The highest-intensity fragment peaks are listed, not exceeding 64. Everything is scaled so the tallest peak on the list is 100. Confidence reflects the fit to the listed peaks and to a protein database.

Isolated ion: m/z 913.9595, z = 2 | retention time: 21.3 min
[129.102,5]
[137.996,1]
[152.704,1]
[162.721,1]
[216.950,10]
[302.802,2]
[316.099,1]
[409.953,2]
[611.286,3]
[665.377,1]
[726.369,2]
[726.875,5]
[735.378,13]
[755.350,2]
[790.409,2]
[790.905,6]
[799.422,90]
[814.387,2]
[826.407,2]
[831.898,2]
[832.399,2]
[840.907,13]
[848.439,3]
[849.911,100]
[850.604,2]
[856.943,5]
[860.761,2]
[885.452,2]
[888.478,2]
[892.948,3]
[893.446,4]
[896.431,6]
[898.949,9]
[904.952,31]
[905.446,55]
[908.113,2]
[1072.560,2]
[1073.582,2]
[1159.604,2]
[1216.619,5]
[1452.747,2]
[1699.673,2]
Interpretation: GGDGAPRGSPSPASVSSGRK
Certainty: 0.90
Alternatives: none
Modified residues: none; Formula: C73H123N27O28; Explained intensity: 59%; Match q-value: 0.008; Source protein: Serine/threonine-protein kinase A-Raf (Araf, P04627); Position in protein: 247-266; Order not shown by the fragments: G4-R7, P10-S11, P12-R19
Peak annotations: y17++ at 799.422, precursor-NH3++ at 905.446, precursor-H2O++ at 904.952, b19++ at 840.907, y17-NH3++ at 790.905, y1-H2O+ at 129.102, y18++ at 856.943, y13+ at 1216.619, y15-NH3++ at 726.875, b7+ at 611.286, y18-NH3++ at 848.439, y11+ at 1072.560, b19-NH3++ at 832.399, b9+ at 755.350, y19++ at 885.452, y15-NH3+ at 1452.747, y17-H2O++ at 790.409, b19-H2O++ at 831.898, y9+ at 888.478, y12+ at 1159.604

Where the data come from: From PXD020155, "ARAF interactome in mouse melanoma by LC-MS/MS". Sampled organism(s): Mus musculus. Conditions of this sample: strain: NRAS-mutated mouse melanoma cells; material: cultured melanoma cells; medium: HAM F-12 with 10% fetal bovine serum; extract: anti-ARAF immunoprecipitation, on-bead tryptic digest. Enzymatic digestion was performed using trypsin. MS/MS on Q Exactive HF-X, fragmentation by HCD.